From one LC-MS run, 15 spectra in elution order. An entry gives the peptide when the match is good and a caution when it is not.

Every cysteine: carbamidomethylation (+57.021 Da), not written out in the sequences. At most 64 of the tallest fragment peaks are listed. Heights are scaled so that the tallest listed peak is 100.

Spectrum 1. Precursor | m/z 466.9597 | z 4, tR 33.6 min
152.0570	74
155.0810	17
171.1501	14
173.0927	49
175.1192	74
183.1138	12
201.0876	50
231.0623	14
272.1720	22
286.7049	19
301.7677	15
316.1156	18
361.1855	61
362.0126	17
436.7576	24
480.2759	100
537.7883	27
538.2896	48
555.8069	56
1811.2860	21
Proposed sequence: AEDDDDQDSGNELRKR picked at isotope +2
Confidence: 90%
Calculated monoisotopic mass: 1861.8038 Da
Intensity explained: 58%
Bonds covered: 7 of 15
Residues whose order the peaks leave open: A1-E2, D4-Q7, G10-E12, L13-K15
Identified fragments: 173.0927 a2; 175.1192 y1; 201.0876 b2; 231.0623 int DD; 286.7049 y4²⁺; 316.1156 b3; 436.7576 y7²⁺; 480.2759 y8²⁺; 537.7883 y9²⁺; 538.2896 y9²⁺ 13C

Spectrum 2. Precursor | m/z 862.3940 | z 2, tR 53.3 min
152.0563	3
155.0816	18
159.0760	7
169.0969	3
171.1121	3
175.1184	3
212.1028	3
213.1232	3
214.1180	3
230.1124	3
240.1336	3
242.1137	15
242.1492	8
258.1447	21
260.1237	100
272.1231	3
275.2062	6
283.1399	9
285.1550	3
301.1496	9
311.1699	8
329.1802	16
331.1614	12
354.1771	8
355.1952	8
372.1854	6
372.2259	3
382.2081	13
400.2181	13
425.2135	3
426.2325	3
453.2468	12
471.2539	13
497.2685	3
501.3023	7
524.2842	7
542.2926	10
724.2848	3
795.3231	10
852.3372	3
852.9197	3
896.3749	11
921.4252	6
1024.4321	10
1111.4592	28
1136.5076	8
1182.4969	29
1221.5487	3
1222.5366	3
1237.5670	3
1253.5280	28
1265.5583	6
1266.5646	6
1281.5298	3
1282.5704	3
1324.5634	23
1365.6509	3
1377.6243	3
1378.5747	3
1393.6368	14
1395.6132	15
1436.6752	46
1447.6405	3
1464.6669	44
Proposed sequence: SAVAAAAASQTANEQAPGS, carrying a sodium ion in place of a proton (+21.982 Da) at an undetermined site
Confidence: 90%
Identified fragments: 155.0816 int PG; 159.0760 b2; 169.0969 int AP; 171.1121 int AV; 212.1028 int QT-H2O; 214.1180 int AAA; 230.1124 int QT; 240.1336 b3-H2O; 242.1137 y3-H2O; 242.1492 int AVA; 258.1447 b3; 260.1237 y3; 283.1399 int QTA-H2O; 285.1550 int AAAA; 301.1496 int QTA; 311.1699 b4-H2O; 329.1802 b4; 331.1614 y4; 354.1771 int QAPG; 372.2259 a5; 382.2081 b5-H2O; 400.2181 b5; 453.2468 b6-H2O; 471.2539 b6; 524.2842 b7-H2O; 542.2926 b7; 724.2848 y7; 795.3231 y8; 896.3749 y9; 1024.4321 y10; 1111.4592 y11; 1182.4969 y12; 1253.5280 y13; 1265.5583 b14; 1266.5646 b14 13C; 1324.5634 y14; 1378.5747 y15-NH3; 1393.6368 b15; 1395.6132 y15; 1436.6752 a16; 1447.6405 b16-NH3; 1464.6669 b16

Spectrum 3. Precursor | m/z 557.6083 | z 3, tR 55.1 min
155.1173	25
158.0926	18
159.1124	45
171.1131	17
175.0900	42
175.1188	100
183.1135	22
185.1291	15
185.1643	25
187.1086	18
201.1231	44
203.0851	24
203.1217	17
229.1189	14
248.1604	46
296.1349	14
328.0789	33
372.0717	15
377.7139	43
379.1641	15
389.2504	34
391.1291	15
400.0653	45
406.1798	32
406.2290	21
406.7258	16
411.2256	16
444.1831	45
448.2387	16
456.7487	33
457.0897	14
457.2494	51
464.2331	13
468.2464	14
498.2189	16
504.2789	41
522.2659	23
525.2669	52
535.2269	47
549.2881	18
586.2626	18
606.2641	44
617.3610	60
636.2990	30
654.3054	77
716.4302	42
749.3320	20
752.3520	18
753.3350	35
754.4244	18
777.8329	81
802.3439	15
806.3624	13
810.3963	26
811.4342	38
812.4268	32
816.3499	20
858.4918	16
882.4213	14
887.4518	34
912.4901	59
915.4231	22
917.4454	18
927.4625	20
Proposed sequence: IKNEM(ox)LDGVEGGYTK picked at isotope +1
Confidence: 90%
Calculated monoisotopic mass: 1668.8029 Da
Intensity explained: 14%
Bonds covered: 7 of 14
Residues whose order the peaks leave open: I1-D7, T14-K15
Identified fragments: 248.1604 y2; 411.2256 y3; 468.2464 y4; 525.2669 y5; 636.2990 y6-H2O; 654.3054 y6; 810.3963 y8; 917.4454 b8

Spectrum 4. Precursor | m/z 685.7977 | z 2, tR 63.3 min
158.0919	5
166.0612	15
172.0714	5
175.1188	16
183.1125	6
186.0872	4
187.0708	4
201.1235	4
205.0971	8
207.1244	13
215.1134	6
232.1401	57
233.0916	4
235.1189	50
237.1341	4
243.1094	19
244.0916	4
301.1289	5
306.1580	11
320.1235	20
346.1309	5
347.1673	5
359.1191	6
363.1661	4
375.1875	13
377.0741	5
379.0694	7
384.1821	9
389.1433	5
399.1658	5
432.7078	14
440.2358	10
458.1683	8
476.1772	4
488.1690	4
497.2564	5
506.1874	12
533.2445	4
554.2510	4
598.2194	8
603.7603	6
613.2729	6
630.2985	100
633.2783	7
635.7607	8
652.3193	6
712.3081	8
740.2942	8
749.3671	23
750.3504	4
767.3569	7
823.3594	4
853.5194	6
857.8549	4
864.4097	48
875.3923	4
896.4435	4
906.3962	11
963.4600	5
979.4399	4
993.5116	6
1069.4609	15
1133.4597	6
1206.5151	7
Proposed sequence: FGDADPHPWDGR picked at isotope +1
Confidence: 99%
Calculated monoisotopic mass: 1368.5847 Da
Intensity explained: 61%
Bonds covered: 10 of 11
Residues whose order the peaks leave open: F1-G2
Identified fragments: 158.0919 y1-NH3; 175.1188 y1; 187.0708 int DA; 205.0971 b2; 207.1244 int PH-CO; 215.1134 y2-NH3; 232.1401 y2; 235.1189 int PH; 244.0916 int GDA; 320.1235 b3; 347.1673 y3; 359.1191 int GDAD; 384.1821 y6²⁺; 399.1658 int PWD; 432.7078 y7²⁺; 506.1874 b5; 533.2445 y4; 613.2729 y5-NH3; 630.2985 y5; 633.2783 int PHPWD; 712.3081 a7; 740.2942 b7; 767.3569 y6; 864.4097 y7; 979.4399 y8

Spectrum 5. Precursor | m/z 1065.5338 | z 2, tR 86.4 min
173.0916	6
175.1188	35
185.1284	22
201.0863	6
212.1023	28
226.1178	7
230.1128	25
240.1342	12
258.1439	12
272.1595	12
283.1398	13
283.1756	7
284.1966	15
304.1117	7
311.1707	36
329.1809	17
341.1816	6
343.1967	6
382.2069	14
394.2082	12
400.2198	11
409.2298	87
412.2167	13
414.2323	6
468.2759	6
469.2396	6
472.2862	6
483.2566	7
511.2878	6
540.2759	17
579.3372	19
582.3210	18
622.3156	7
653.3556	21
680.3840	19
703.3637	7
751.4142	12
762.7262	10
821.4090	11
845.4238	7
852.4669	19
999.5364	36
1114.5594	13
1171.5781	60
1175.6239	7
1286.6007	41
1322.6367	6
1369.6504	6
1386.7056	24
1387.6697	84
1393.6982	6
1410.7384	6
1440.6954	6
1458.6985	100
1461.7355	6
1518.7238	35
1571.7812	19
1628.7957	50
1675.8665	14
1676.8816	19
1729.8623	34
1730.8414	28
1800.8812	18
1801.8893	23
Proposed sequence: AASVATGLATDGDFTATGLPHR picked at isotope +1
Confidence: 99%
Calculated monoisotopic mass: 2128.0549 Da
Intensity explained: 74%
Bonds covered: 17 of 21
Residues whose order the peaks leave open: A1-S3, G18-L19, P20-H21
Identified fragments: 173.0916 int AT; 175.1188 y1; 185.1284 int LA; 212.1023 b3-H2O; 230.1128 b3; 240.1342 int ASV-H2O; 258.1439 int ASV; 272.1595 int VAT; 311.1707 b4-H2O; 329.1809 b4; 343.1967 int ATGL; 382.2069 b5-H2O; 400.2198 b5; 409.2298 y3; 483.2566 b6-H2O; 540.2759 b7-H2O; 579.3372 y5; 653.3556 b8-H2O; 680.3840 y6; 751.4142 y7; 852.4669 y8; 999.5364 y9; 1114.5594 y10; 1171.5781 y11; 1286.6007 y12; 1369.6504 y13-H2O; 1387.6697 y13; 1440.6954 y14-H2O; 1458.6985 y14; 1571.7812 y15; 1628.7957 y16; 1729.8623 y17; 1800.8812 y18; 1801.8893 y18 13C

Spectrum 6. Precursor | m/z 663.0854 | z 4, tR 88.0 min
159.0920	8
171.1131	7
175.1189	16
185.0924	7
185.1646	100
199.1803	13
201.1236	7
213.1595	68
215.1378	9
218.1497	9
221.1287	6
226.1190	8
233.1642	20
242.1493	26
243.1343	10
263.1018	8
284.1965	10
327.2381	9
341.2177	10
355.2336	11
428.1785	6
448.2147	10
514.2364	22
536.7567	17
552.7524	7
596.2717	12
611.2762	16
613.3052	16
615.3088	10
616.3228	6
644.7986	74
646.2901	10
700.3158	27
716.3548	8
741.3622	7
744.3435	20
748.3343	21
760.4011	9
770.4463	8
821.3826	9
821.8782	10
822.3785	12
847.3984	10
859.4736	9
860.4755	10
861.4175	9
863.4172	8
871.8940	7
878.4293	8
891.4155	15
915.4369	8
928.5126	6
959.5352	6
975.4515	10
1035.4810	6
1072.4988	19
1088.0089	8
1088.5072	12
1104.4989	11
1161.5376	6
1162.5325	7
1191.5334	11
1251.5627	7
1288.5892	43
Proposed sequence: VLIFDTTLRDGEQSPGATMTHTEK picked at isotope +2
Confidence: 90%
Calculated monoisotopic mass: 2646.2959 Da
Intensity explained: 32%
Bonds covered: 7 of 23
Residues whose order the peaks leave open: V1-L2, D5-S14, G16-A17, T18-M19, T20-K24
Identified fragments: 185.1646 a2; 213.1595 b2; 226.1190 int PGA; 536.7567 y10²⁺; 615.3088 y5; 700.3158 y13-NH3²⁺; 847.3984 y7; 975.4515 y9; 1072.4988 y10; 1088.0089 y20²⁺; 1088.5072 y20²⁺ 13C; 1161.5376 y21²⁺

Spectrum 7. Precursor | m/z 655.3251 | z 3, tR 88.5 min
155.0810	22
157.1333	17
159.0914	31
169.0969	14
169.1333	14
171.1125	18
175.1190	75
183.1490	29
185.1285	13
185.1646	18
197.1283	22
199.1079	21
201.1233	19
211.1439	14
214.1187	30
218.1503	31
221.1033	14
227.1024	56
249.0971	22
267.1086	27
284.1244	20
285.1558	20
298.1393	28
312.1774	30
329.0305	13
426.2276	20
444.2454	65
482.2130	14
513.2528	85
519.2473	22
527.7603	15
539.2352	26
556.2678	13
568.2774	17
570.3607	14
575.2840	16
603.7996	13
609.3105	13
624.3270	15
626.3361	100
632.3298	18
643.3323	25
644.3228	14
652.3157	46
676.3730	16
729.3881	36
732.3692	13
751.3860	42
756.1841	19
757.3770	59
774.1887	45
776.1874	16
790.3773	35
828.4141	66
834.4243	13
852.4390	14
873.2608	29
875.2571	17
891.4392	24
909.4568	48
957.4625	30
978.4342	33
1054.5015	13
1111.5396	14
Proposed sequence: TGWHGIVTGPEAMLSNHR picked at isotope +1
Confidence: 99%
Calculated monoisotopic mass: 1961.9530 Da
Intensity explained: 60%
Bonds covered: 14 of 17
Residues whose order the peaks leave open: T1-H4
Identified fragments: 155.0810 int GP; 159.0914 immonium W; 171.1125 int GI; 175.1190 y1; 199.1079 int PE-CO; 201.1233 int VT; 227.1024 int PE; 284.1244 int GPE; 298.1393 int PEA; 312.1774 y2; 426.2276 y3; 482.2130 b4; 513.2528 y4; 519.2473 y9-NH3²⁺; 527.7603 y9²⁺; 539.2352 b5; 556.2678 y10²⁺; 568.2774 b11²⁺; 603.7996 b12²⁺; 609.3105 y5-NH3; 624.3270 a6; 626.3361 y5; 652.3157 b6; 732.3692 y14-H2O²⁺; 751.3860 b7; 757.3770 y6; 828.4141 y7; 834.4243 b8-H2O; 852.4390 b8; 891.4392 b9-H2O; 909.4568 b9; 957.4625 y8; 1054.5015 y9; 1111.5396 y10

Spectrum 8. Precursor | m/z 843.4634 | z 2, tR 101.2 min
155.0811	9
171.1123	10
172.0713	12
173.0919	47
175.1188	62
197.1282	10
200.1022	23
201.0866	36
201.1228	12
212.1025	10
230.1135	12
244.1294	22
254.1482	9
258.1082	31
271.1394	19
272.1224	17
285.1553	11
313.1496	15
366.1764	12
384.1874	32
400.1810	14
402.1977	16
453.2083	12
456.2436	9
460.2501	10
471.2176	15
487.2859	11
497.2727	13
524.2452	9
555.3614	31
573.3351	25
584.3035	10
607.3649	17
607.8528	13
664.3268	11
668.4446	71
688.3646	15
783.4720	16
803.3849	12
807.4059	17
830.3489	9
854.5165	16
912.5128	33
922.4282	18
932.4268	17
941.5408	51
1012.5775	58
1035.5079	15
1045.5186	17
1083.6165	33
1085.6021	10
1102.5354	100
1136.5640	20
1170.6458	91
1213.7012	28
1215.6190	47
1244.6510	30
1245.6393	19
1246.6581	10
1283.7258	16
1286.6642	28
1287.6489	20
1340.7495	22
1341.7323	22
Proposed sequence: TAATGISAASADLPALVR picked at isotope +1
Confidence: 99%
Calculated monoisotopic mass: 1683.9155 Da
Intensity explained: 44%
Bonds covered: 13 of 17
Residues whose order the peaks leave open: T1-A2, P14-V17
Identified fragments: 155.0811 b2-H2O; 171.1123 int GI; 173.0919 b2; 175.1188 y1; 201.1228 int IS; 212.1025 int ATG-H2O; 230.1135 int ATG; 244.1294 b3; 384.1874 b5-H2O; 402.1977 b5; 497.2727 b6-H2O; 555.3614 y5; 584.3035 b7-H2O; 668.4446 y6; 783.4720 y7; 854.5165 y8; 941.5408 y9; 1012.5775 y10; 1083.6165 y11; 1170.6458 y12; 1283.7258 y13; 1340.7495 y14

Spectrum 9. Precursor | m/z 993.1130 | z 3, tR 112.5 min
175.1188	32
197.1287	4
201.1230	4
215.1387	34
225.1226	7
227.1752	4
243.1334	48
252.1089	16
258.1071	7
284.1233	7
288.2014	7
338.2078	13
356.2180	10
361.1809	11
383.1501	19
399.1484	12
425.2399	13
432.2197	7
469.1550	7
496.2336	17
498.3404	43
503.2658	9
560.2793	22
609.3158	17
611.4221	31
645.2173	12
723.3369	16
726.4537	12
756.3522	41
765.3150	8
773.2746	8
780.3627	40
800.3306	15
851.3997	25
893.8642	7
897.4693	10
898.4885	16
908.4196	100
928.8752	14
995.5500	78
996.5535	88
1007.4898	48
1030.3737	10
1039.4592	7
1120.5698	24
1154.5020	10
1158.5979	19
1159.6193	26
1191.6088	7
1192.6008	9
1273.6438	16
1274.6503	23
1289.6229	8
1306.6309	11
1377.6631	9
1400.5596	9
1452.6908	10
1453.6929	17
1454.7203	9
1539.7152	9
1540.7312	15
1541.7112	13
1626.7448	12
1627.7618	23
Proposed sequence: NHMIIM(ox)PDADMDQAADALVGAGYGAAGER picked at isotope +1
Confidence: 99%
Calculated monoisotopic mass: 2975.3212 Da
Intensity explained: 46%
Bonds covered: 21 of 28
Residues whose order the peaks leave open: N1-H2, P7-A9, M11-D12, Q13-A14, G24-A25, G27-E28
Identified fragments: 175.1188 y1; 227.1752 int II; 252.1089 b2; 258.1071 int AAD; 284.1233 int PDA; 361.1809 y3; 383.1501 b3; 399.1484 int PDAD; 432.2197 y4; 496.2336 b4; 560.2793 y6; 609.3158 b5; 645.2173 int PDADMD; 723.3369 y7; 756.3522 b6; 780.3627 y8; 800.3306 b14²⁺; 851.3997 y9; 908.4196 y10; 928.8752 b17²⁺; 1007.4898 y11; 1039.4592 b9; 1120.5698 y12; 1154.5020 b10; 1191.6088 y13; 1289.6229 y14-NH3; 1306.6309 y14; 1377.6631 y15; 1400.5596 b12

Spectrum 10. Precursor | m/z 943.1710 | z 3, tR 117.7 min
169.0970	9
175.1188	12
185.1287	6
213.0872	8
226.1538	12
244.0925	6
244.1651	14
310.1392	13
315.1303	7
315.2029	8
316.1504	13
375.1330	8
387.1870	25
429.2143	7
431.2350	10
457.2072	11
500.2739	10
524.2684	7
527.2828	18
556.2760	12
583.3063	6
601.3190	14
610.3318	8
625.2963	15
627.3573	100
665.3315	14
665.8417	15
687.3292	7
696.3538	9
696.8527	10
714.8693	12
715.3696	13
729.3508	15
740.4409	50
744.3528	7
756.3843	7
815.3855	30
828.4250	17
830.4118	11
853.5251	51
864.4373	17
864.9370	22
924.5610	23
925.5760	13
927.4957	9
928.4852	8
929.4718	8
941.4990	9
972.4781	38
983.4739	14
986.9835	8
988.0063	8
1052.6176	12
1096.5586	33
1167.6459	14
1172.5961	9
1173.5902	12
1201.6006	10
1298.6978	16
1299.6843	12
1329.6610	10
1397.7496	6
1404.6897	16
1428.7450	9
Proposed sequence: SDIALTPKDPYQVVMDQAILPVGQAR picked at isotope +2
Confidence: 99%
Calculated monoisotopic mass: 2824.4793 Da
Intensity explained: 54%
Bonds covered: 17 of 25
Residues whose order the peaks leave open: S1-I3, P7-D9, P10-Y11, P21-V22, G23-A25
Identified fragments: 175.1188 y1; 185.1287 int IA; 213.0872 int DP; 226.1538 int PK; 244.0925 int DQ; 315.1303 int DQA; 316.1504 b3; 375.1330 int MDQ; 387.1870 b4; 431.2350 y4; 500.2739 b5; 583.3063 b6-H2O; 601.3190 b6; 610.3318 y6-NH3; 627.3573 y6; 665.3315 b12²⁺; 714.8693 b13²⁺; 715.3696 b13²⁺ 13C; 729.3508 int PKDPYQ; 740.4409 y7; 853.5251 y8; 924.5610 y9; 941.4990 b9; 986.9835 b18²⁺; 1052.6176 y10; 1167.6459 y11; 1201.6006 b11; 1298.6978 y12; 1329.6610 b12; 1397.7496 y13; 1428.7450 b13

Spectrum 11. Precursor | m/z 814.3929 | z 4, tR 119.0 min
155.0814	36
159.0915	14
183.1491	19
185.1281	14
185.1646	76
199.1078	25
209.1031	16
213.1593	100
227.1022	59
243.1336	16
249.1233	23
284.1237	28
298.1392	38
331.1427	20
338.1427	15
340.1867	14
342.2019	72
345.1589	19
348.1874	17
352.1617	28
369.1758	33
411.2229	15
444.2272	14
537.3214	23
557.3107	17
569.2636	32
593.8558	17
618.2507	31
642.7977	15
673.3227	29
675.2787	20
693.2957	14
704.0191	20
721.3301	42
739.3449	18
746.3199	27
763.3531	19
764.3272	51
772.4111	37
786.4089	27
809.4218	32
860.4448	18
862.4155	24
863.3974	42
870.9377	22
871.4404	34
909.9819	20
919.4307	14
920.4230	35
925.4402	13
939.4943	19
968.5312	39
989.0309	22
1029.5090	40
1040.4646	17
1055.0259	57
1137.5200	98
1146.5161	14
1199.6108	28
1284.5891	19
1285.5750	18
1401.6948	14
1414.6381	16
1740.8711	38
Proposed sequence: AHGN(deam)GPASAVGPEPEAAPIEAMGLGWLSTHGSGK
Confidence: 80%
Identified fragments: 159.0915 immonium W; 209.1031 b2; 284.1237 int GPE; 298.1392 int PEA; 338.1427 b8-H2O²⁺; 340.1867 int PIE; 348.1874 y4; 369.1758 int PEAA; 411.2229 int APIE; 444.2272 y13³⁺; 569.2636 y6-NH3; 673.3227 y7; 675.2787 b8-H2O; 693.2957 b8; 746.3199 b9-H2O; 764.3272 b9; 786.4089 y8; 862.4155 y17-NH3²⁺; 863.3974 b10; 870.9377 y17²⁺; 871.4404 y17²⁺ 13C; 920.4230 b11; 1029.5090 y10; 1055.0259 y21²⁺; 1146.5161 b13; 1199.6108 y12; 1401.6948 y14; 1740.8711 y17

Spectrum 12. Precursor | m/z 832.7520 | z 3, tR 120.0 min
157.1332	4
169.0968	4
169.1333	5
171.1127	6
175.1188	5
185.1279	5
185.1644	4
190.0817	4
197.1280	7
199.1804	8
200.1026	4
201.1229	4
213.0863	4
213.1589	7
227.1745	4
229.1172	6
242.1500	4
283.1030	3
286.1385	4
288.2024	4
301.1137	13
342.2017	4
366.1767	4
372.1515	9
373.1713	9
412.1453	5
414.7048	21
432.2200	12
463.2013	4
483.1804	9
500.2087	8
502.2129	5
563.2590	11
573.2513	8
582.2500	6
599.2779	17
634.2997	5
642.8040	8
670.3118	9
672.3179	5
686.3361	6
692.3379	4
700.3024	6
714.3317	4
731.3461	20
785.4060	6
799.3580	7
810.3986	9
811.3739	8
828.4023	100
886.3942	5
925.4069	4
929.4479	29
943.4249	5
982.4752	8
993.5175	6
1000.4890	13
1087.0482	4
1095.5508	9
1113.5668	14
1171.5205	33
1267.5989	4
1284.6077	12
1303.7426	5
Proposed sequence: N(deam)GQAQVAESGLDLVLATPPAMGGNGK
Confidence: 90%
Competing matches: NGQ(deam)AQVAESGLDLVLATPPAMGGNGK (5%)
Calculated monoisotopic mass: 2495.2326 Da
Intensity explained: 77%
Bonds covered: 17 of 25
Residues whose order the peaks leave open: N1-Q3, G10-D12, G22-K26
Identified fragments for the first candidate: 157.1332 int LA-CO; 169.0968 int PA; 171.1127 int VA; 185.1279 int LA; 185.1644 int LV-CO; 200.1026 int QA; 201.1229 int LD-CO; 213.1589 int LV; 229.1172 int LD; 283.1030 b3-H2O; 286.1385 int GLD; 301.1137 b3; 342.2017 int LDL; 366.1767 y8²⁺; 372.1515 b4; 373.1713 int SGLD; 414.7048 y9²⁺; 432.2200 y5; 483.1804 b5-NH3; 500.2087 b5; 563.2590 y6; 582.2500 b6-NH3; 599.2779 b6; 634.2997 y7; 670.3118 b7; 714.3317 y8-NH3; 731.3461 y8; 799.3580 b8; 811.3739 y9-NH3; 828.4023 y9; 886.3942 b9; 925.4069 b10-H2O; 929.4479 y10; 982.4752 y11-H2O; 1000.4890 y11; 1095.5508 y12-H2O; 1113.5668 y12; 1171.5205 b12; 1284.6077 b13

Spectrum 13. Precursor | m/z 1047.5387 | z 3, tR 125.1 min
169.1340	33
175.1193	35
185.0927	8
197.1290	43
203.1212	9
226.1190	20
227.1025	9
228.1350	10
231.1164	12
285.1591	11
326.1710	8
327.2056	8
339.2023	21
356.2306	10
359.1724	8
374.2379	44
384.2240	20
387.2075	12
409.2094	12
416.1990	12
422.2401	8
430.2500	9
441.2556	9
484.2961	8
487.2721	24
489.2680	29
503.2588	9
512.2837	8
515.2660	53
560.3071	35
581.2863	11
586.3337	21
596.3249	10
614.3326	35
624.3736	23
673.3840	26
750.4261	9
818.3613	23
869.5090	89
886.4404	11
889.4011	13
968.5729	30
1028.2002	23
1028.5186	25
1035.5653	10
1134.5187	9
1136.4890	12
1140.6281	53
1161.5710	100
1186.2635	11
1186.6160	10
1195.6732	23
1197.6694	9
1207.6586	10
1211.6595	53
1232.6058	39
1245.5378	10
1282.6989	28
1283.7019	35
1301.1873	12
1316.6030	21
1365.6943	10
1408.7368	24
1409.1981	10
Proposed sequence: MVAGVGVPQLTAIM(ox)DCAQAAGDVPVIADGGIK
Confidence: 90%
Calculated monoisotopic mass: 3139.5716 Da
Intensity explained: 49%
Bonds covered: 13 of 31
Residues whose order the peaks leave open: M1-V2, A3-G4, V5-G6, P8-Q18, G21-D22, P24-V25, G29-K32
Identified fragments: 203.1212 a2; 228.1350 int VAG; 231.1164 b2; 339.2023 int PQL; 356.2306 y4-H2O; 359.1724 b4; 374.2379 y4; 487.2721 a6; 489.2680 y5; 515.2660 b6; 560.3071 y6; 586.3337 a7; 596.3249 b7-H2O; 614.3326 b7; 624.3736 int PQLTAI; 673.3840 y7; 869.5090 y9; 968.5729 y10; 1035.5653 b11-H2O; 1140.6281 y12; 1211.6595 y13; 1282.6989 y14; 1283.7019 y14 13C

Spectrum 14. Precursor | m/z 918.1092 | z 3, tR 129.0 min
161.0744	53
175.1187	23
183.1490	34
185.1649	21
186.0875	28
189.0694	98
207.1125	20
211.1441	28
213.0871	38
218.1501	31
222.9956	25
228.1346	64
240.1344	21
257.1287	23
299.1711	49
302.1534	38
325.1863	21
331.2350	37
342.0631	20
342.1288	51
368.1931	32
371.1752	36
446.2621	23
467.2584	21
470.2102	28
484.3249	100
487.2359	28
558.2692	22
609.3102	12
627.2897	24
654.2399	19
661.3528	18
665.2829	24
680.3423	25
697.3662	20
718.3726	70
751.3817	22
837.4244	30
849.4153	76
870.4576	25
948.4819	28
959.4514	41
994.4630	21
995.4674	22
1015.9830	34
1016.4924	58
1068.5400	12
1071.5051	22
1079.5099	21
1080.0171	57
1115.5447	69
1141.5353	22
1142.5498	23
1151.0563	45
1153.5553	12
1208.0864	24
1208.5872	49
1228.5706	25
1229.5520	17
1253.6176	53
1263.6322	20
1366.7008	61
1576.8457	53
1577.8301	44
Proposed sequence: VMPAAQVCPLPDEISFDQAAAM(ox)MLK picked at isotope +3
Confidence: 50%
Competing matches: VMPAAQVCPLPDEISFDQAAAMM(ox)LK picked at isotope +3 (40%)
Identified fragments for the first candidate: 609.3102 y5; 680.3423 y6; 697.3662 b7; 751.3817 y7; 994.4630 y9; 995.4674 y9 13C; 1141.5353 y10; 1228.5706 y11

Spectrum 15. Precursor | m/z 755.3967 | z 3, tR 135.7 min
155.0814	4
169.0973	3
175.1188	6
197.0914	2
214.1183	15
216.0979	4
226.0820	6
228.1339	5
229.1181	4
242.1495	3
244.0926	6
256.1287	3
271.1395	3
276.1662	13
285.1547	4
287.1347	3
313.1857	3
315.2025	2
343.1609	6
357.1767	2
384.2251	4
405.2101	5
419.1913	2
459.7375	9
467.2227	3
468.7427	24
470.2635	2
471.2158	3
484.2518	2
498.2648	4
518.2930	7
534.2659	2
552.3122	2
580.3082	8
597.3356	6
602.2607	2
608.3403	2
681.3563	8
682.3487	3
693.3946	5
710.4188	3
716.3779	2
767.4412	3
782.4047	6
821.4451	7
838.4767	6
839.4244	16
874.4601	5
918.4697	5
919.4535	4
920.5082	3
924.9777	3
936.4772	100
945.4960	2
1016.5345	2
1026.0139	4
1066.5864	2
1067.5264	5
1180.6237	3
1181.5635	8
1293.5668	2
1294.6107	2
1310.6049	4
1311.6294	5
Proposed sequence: VNVGNIIGAIENMPGTYLETR picked at isotope +3
Confidence: 99%
Calculated monoisotopic mass: 2260.1522 Da
Intensity explained: 82%
Bonds covered: 18 of 20
Residues whose order the peaks leave open: V1-N2, G4-N5
Identified fragments: 155.0814 int PG; 175.1188 y1; 197.0914 b2-NH3; 214.1183 b2; 216.0979 int EN-CO; 226.0820 int EN-H2O; 228.1339 int NI; 242.1495 int IGA; 244.0926 int EN; 256.1287 int PGT; 271.1395 int NVG; 276.1662 y2; 285.1547 int GNI; 313.1857 b3; 357.1767 int IEN; 384.2251 int VGNI; 405.2101 y3; 419.1913 int PGTY; 459.7375 y8-H2O²⁺; 467.2227 b5-NH3; 468.7427 y8²⁺; 484.2518 b5; 518.2930 y4; 534.2659 y9²⁺; 580.3082 b6-NH3; 597.3356 b6; 681.3563 y5; 693.3946 b7-NH3; 710.4188 b7; 767.4412 b8; 782.4047 y6; 821.4451 b9-NH3; 838.4767 b9; 839.4244 y7; 918.4697 y8-H2O; 919.4535 y8-NH3; 936.4772 y8; 1067.5264 y9; 1181.5635 y10; 1293.5668 y11-NH3; 1310.6049 y11

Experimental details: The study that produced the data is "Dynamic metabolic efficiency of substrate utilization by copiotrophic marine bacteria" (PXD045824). Organisms in this study: Alteromonas macleodii and Ruegeria pomeroyi DSS-3. Two copiotrophic marine bacteria, Ruegeria pomeroyi DSS-3 and Alteromonas macleodii MIT1002, were grown in batch culture on glucose, acetate, or both at equal carbon equivalents. Growth, uptake, respiration and gene and protein expression were followed through the growth cycle to understand determinants of bacterial growth and carbon use efficiency. Proteomes of biological triplicates were measured by label-free LC-MS/MS. Sample details: strain: DSS-3; material: cells; medium: acetate. The proteins underwent trypsin digestion. Data acquired on Orbitrap Fusion.